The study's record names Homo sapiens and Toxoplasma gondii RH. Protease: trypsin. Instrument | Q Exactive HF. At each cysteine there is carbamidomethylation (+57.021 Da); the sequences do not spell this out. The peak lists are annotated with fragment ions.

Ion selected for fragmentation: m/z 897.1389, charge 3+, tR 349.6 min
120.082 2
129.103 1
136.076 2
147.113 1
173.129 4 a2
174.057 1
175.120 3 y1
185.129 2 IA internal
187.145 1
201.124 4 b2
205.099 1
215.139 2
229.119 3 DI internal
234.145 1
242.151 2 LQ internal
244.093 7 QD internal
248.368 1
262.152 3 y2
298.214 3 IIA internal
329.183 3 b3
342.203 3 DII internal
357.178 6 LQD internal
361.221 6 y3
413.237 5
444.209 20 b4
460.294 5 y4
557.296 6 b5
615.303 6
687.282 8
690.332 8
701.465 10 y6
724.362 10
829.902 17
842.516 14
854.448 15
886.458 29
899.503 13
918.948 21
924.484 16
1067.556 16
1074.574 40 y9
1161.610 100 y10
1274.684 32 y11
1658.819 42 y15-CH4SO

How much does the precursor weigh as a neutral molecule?
2688.395 Da, i.e. (m/z − 1.00728) × 3.

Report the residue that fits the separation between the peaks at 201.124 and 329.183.
gap=128.059; residue=glutamine (Q); residue mass=128.059

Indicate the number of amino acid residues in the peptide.
24 amino acid residues.

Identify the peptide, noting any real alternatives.
SLQDIIAILGM(+15.99)DELSEEDKLVVSR [secure]